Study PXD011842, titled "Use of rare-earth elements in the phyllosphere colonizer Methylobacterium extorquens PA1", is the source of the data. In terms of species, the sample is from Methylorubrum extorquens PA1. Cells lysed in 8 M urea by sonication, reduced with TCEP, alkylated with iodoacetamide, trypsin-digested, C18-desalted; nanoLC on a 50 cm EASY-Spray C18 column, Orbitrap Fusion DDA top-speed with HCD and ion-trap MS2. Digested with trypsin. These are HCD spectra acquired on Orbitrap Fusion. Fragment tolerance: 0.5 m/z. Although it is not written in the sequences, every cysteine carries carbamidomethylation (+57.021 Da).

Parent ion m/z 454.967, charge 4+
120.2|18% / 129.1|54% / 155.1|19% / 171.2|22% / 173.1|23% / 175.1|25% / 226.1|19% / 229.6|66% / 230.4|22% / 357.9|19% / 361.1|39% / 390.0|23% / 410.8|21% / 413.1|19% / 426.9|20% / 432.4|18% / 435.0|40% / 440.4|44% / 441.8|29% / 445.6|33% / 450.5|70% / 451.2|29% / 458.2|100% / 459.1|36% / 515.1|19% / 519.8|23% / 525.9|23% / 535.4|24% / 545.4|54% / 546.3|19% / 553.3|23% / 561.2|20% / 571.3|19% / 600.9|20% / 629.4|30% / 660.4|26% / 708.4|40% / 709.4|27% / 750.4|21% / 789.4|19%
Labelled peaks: y1 175.1 | y2 361.1 | y3 458.2 | y3 2+ 229.6 | y4 545.4 | y5 660.4 | y6 789.4 | y7 2+ 445.6 | y9 2+ 553.3 | b10 2+ 515.1 | b5-H2O 451.2 | y3 isotope 459.1 | y4 isotope 546.3
Sequence: QGGPEDKSKTEDSPWR
Posterior probability: 99%
Mods: none; Molecular formula: C76H117N23O29; Calculated monoisotopic mass: 1815.8388 Da; Share of listed intensity explained: 40%; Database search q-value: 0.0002; Source protein: DNA-binding protein (BK022_21500, A0A1S1P0C1)